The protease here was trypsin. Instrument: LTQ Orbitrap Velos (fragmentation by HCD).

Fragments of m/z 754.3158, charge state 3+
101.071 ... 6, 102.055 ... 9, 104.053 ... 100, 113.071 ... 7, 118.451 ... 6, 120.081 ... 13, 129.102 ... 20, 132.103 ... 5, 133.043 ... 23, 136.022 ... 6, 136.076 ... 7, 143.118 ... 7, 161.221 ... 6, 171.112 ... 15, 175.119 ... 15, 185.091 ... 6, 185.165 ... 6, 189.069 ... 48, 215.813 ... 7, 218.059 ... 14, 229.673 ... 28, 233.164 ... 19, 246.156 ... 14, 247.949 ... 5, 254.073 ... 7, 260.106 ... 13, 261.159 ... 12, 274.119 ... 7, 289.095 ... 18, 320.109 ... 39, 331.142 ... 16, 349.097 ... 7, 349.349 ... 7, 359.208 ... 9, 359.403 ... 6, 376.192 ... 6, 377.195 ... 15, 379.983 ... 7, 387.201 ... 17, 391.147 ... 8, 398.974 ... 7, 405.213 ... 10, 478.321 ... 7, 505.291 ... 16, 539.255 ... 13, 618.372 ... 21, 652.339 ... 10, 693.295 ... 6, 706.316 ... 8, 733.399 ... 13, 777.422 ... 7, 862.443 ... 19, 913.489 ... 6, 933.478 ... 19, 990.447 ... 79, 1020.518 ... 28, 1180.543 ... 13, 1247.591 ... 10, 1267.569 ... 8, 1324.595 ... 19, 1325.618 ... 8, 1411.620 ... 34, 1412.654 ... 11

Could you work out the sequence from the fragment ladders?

Given a precursor m/z of 754.3158 and a charge of 3+, the neutral mass equals 2259.926 Da.

From a start of water plus a proton (19.018), the y ions read from the C-terminal end:
y1 175.119: +156.101 = R
y2 246.156: +71.037 = A
y3 377.195: +131.039 = M
y4 505.291: +128.096 = K
y5 618.372: +113.081 = L/I
y6 733.399: +115.027 = D
y7 862.443: +129.044 = E
y8 933.478: +71.035 = A
y9 1020.518: +87.040 = S
y10 1180.543: +160.025 = C(+57.02)
y11 1267.569: +87.026 = S
y12 1324.595: +57.026 = G
y13 1411.620: +87.025 = S
Remaining mass between the last y ion and MH+: 849.31 = a gap, not read here

b ions: N-terminus first, starting mass one proton (1.007):
b2 189.069: +188.062 = maybe G + M, or S + T; order not shown
b3 320.109: +131.040 = M
b4 391.147: +71.038 = A

b 391.147 plus y 1411.620 differs from the neutral mass plus two protons by 459.17 = a gap, not read here

Combined: [188.062]MA[459.17]SGSC[Carbamidomethyl]SAEDLKMAR. These steps give only the mass of each gap. Leu and Ile weigh the same, so both are written L.

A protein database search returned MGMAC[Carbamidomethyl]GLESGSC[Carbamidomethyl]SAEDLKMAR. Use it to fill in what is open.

The gap of 188.062 is MG, calculated 188.062.
The gap of 459.17 is C[Carbamidomethyl]GLE, calculated 459.179.
Its calculated mass is 2259.941 Da, and the precursor gives 2259.926.

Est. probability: 90%
Ion assignments: y1 (175.119), y2 (246.156), y3 (377.195), y4 (505.291), y5 (618.372), y6 (733.399), y7 (862.443), y8 (933.478), y9 (1020.518), y10 (1180.543), y11 (1267.569), y12 (1324.595), y13 (1411.620), y13^2+ (706.316), b2 (189.069), b3 (320.109), b4 (391.147), GL-CO internal (143.118), GL internal (171.112), C[Carbamidomethyl]G internal (218.059), GMA internal (260.106), AC[Carbamidomethyl]G internal (289.095), C[Carbamidomethyl]GL internal (331.142), imm(E) (102.055), imm(M) (104.053), imm(C(cam)) (133.043)